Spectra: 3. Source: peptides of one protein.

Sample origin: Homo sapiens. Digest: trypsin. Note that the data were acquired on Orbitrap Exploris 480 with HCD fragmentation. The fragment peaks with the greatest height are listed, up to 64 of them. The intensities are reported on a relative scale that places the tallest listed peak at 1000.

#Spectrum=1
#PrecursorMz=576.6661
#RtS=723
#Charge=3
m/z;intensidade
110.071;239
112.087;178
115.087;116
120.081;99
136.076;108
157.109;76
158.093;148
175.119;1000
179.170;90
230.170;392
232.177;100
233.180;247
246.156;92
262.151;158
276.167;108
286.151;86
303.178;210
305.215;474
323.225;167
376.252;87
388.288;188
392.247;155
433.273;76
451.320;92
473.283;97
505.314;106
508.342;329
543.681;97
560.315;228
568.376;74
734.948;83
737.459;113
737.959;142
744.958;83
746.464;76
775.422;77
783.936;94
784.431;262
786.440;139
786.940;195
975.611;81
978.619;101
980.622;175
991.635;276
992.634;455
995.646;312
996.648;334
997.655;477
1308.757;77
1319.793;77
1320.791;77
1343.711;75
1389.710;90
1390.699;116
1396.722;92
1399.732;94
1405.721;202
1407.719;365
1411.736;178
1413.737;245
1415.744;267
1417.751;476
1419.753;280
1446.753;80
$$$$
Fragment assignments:
mz,ion
175.12,y1 +R
303.18,y2 +Q
473.28,y4 +AV
560.32,y5 +S
392.25,b1 +[TMTpro]-S
157.11,y1-H2O
158.09,y1-NH3
286.15,y2-NH3
112.09,immonium R-NH3
305.22,cleaved tag
Likeliest peptide: [TMTpro]-SSQK[TMTpro]ESAVQR
Chance of being right: 0.99
Other possibilities: none close

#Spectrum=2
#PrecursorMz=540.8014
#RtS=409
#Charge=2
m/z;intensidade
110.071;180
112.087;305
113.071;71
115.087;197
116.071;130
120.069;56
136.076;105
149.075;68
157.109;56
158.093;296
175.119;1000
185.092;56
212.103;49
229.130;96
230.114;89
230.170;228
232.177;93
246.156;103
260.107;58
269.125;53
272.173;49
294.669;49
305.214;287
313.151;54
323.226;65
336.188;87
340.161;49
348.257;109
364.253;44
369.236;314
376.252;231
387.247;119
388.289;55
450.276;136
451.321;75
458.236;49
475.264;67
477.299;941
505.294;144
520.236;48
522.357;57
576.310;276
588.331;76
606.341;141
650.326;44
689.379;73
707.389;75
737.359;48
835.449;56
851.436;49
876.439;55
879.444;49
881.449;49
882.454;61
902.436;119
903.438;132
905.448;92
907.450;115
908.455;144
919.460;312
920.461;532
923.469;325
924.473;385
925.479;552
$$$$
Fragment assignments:
mz,ion
175.12,y1 +R
246.16,y2 +A
475.26,y4 +TQ
576.31,y5 +T
376.25,b1 +[TMTpro]-A
505.29,b2 +E
606.34,b3 +T
707.39,b4 +T
835.45,b5 +Q
157.11,y1-H2O
158.09,y1-NH3
229.13,y2-NH3
458.24,y4-NH3
588.33,b3-H2O
689.38,b4-H2O
348.26,a1
477.30,a2
112.09,immonium R-NH3
305.21,cleaved tag
Likeliest peptide: [TMTpro]-AETTQAR
Chance of being right: 0.99
Other possibilities: none close

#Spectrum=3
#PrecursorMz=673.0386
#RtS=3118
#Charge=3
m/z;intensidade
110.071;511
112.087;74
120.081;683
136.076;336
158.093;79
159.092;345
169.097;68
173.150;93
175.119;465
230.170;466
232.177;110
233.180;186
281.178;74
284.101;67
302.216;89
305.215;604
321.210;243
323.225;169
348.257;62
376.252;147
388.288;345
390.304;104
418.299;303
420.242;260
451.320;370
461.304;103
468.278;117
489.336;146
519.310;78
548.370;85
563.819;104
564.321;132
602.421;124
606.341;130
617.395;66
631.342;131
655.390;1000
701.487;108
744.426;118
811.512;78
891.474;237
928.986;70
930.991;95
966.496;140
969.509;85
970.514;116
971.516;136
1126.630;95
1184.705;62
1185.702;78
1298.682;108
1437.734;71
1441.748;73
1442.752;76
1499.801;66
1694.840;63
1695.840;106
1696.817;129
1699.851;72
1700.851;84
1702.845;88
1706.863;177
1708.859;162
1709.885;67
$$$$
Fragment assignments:
mz,ion
175.12,y1 +R
811.51,y4 +FGK[TMTpro]
1126.63,y6 +WE
563.82,y6^2
1298.68,y8 +GD
420.24,b1 +[TMTpro]-D
519.31,b2 +V
606.34,b3 +S
891.47,b6 +LGD
158.09,y1-NH3
112.09,immonium R-NH3
120.08,immonium F
159.09,immonium W
305.22,cleaved tag
564.32,y6^2 M+1
Likeliest peptide: [TMTpro]-DVSLGDWEFGK[TMTpro]R
Chance of being right: 0.99
Other possibilities: none close

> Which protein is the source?
182 kDa tankyrase-1-binding protein (TNKS1BP1, Q9C0C2).